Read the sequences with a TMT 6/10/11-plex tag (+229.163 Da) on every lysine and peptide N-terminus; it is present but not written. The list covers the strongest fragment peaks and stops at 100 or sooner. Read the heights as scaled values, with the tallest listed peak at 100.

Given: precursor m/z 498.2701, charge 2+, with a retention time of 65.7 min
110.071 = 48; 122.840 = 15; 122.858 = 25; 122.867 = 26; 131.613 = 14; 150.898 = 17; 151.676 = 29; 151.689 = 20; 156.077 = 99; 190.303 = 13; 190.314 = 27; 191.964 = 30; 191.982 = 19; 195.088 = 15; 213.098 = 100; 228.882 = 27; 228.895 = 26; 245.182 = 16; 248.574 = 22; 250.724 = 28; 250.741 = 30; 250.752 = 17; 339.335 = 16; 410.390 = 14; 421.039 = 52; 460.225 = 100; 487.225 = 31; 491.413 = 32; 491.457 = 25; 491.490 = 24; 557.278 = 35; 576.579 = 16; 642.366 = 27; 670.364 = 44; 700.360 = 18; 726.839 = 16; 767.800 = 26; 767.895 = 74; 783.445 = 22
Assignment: DDPILGH (98%)
Molecular formula: C41[13C]4H71N10[15N]O14
Theoretical neutral mass: 994.5287 Da
Share of listed intensity explained: 40%
Cleavages seen: 5 of 6
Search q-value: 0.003
Annotation: 156.077 is y1, 213.098 is y2, 460.225 is b2, 557.278 is b3, 670.364 is b4, 783.445 is b5, 195.088 is y2-H2O, 642.366 is a4, 110.071 is H immonium

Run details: Sampled organism(s): Lacticaseibacillus rhamnosus. Sample conditions: strain: BS-Pro-8 (KCTC 15876BP); material: bacterial vesicles (extracellular vesicles and cell-derived vesicles, pooled); method: TMT 6-plex, nano-LC C18, Orbitrap Exploris 480; tmt channels: extracellular vesicles and cell-derived vesicles. The enzyme used for digestion was trypsin. For these spectra the fragmentation method was HCD.